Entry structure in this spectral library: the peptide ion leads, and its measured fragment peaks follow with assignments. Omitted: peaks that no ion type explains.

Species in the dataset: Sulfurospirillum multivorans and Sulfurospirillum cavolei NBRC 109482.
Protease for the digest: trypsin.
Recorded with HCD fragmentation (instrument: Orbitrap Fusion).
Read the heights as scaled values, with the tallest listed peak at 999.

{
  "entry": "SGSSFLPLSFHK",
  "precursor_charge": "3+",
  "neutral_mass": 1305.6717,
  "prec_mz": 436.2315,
  "m_z": [110.071, 117.066, 120.081, 129.102, 130.086, 145.061, 147.113, 183.149, 207.113, 211.144, 214.082, 232.093, 235.108, 266.161, 284.172, 285.134, 298.176, 301.114, 304.129, 322.140, 355.703, 364.708, 372.167, 431.240, 438.198, 448.183, 466.194, 500.262, 518.273, 561.267, 582.304, 631.357, 710.400, 728.410, 841.494],
  "relInt": [249, 87, 522, 390, 279, 309, 343, 186, 197, 79, 121, 88, 175, 241, 367, 105, 64, 130, 251, 71, 76, 242, 130, 109, 76, 197, 82, 68, 424, 85, 213, 278, 108, 999, 84],
  "ion": ["imm. H", "a2", "imm. F", "y1-H2O", "y1-NH3", "b2", "y1", "internal-LP-CO", "internal-SF-CO", "internal-LP", "b3-H2O", "b3", "internal-SF", "y2-H2O", "y2", "internal-FH", "internal-PLS", "b4-H2O", "internal-SSF-H2O", "internal-SSF", "y6-H2O++", "y6++", "internal-SFH", "y3", "a5", "b5-H2O", "b5", "y4-H2O", "y4", "b6-H2O", "internal-PLSFH", "y5", "y6-H2O", "y6", "y7"]
}
Certainty: very strong, 99%

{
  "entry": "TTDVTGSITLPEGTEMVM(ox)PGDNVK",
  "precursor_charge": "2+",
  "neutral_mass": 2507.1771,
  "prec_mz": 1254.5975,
  "m_z": [300.119, 318.129, 360.225, 389.203, 399.187, 417.198, 483.221, 500.236, 518.246, 557.257, 575.268, 629.326, 644.289, 662.300, 712.363, 757.374, 775.385, 776.361, 858.421, 875.430, 876.432, 971.506, 989.515, 1006.470, 1293.582, 1455.680, 1501.669, 1519.677, 1632.763, 1733.810],
  "relInt": [73, 212, 68, 97, 69, 138, 57, 141, 123, 83, 62, 945, 212, 111, 132, 244, 113, 295, 293, 69, 162, 213, 84, 95, 104, 403, 68, 999, 86, 136],
  "ion": ["b3-H2O", "b3", "y3", "a4", "b4-H2O", "b4", "internal-PGDNV", "b5-H2O", "b5", "b6-H2O", "b6", "y6", "b7-H2O", "b7", "y7-CH4SO", "b8-H2O", "b8", "y7", "b9-H2O", "y8", "b9", "b10-H2O", "b10", "y9", "y12", "y14-CH4SO", "y14-H2O", "y14", "y15", "y16"]
}
Certainty: very strong, 99%

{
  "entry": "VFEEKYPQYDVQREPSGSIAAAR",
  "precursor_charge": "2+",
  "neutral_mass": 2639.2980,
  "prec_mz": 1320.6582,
  "m_z": [175.119, 219.149, 246.156, 247.144, 376.187, 388.230, 501.315, 505.230, 633.327, 645.368, 671.366, 768.394, 778.378, 796.388, 829.454, 922.966, 958.495, 1004.498, 1060.025, 1068.545, 1124.063, 1124.558, 1133.067, 1189.578, 1197.594, 1271.125, 1299.578, 1311.653, 1312.147, 1324.699, 1341.724, 1439.732, 1811.863, 1827.897],
  "relInt": [247, 35, 31, 48, 41, 38, 34, 58, 81, 39, 132, 37, 71, 306, 374, 210, 64, 136, 319, 315, 31, 53, 257, 31, 31, 34, 210, 318, 999, 43, 415, 37, 100, 69],
  "ion": ["y1", "a2", "y2", "b2", "b3", "y4", "y5", "b4", "b5", "y7", "y13++", "a6", "b6-H2O", "b6", "y9", "y17++", "y10", "y18++", "y19-NH3++", "y19++", "y20-H2O++", "y20-NH3++", "y20++", "b21-NH3++", "y21++", "y22++", "b10", "precursor-H2O++", "precursor-NH3++", "y13-NH3", "y13", "y14-NH3", "b14", "y17-NH3"]
}
Certainty: very strong, 99%